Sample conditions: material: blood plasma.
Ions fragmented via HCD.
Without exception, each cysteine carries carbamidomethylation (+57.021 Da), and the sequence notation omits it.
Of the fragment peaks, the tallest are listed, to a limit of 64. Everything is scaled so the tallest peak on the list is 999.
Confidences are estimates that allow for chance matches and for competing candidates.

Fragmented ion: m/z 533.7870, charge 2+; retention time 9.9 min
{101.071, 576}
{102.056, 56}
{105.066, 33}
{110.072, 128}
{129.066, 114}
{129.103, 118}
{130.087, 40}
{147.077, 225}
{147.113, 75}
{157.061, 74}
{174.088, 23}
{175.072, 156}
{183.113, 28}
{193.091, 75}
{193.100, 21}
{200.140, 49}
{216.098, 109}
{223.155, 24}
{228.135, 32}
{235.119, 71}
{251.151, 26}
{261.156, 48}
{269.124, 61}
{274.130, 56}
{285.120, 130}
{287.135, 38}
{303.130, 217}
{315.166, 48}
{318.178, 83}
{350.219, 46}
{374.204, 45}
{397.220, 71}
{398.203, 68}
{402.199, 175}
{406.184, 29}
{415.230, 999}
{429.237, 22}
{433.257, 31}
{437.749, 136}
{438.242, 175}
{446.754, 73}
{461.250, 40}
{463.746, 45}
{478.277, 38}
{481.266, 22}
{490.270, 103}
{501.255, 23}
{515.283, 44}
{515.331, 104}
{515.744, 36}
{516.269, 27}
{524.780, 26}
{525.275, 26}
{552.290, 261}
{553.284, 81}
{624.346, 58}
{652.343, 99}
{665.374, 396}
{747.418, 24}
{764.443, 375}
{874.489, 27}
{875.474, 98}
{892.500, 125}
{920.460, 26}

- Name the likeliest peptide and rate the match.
  SSQVLHPGNK
Match confidence: confident, 99%
Competing matches: none close

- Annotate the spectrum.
  415.230 (y4+), 101.071 (imm. Q), 665.374 (y6+), 764.443 (y7+), 552.290 (y5+), 147.077 (a2+), 303.130 (b3+), 402.199 (b4+), 438.242 (y8-NH3++), 175.072 (b2+), 285.120 (b3-H2O+), 110.072 (imm. H), 892.500 (y8+), 129.103 (y1-H2O+), 216.098 (internal-SQ), 490.270 (y9++), 652.343 (b6+), 875.474 (y8-NH3+), 318.178 (y3+), 147.113 (y1+), 157.061 (b2-H2O+), 446.754 (y8++), 235.119 (internal-HP), 397.220 (y4-H2O+), 398.203 (y4-NH3+), 269.124 (internal-PGN), 624.346 (a6+), 200.140 (internal-QV-CO), 315.166 (internal-SQV), 261.156 (y2+), 350.219 (internal-VLH), 374.204 (a4+), 515.283 (b5+), 130.087 (y1-NH3+), 478.277 (internal-QVLH), 228.135 (internal-QV), 406.184 (internal-HPGN), 920.460 (b9+), 251.151 (internal-LH), 524.780 (parent-H2O++), 525.275 (parent-NH3++), 747.418 (y7-NH3+), 223.155 (internal-LH-CO), 481.266 (y9-H2O++)

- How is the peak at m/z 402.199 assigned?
  Peak at m/z 402.199, assigned b4+: the first 4 residues (SSQV), charge 1+.

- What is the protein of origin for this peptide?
  Alpha-1B-glycoprotein (A1BG, P04217), residues 218 to 227.

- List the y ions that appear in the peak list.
  y1, y2, y3, y4, y5, y6, y7, y8 and y9.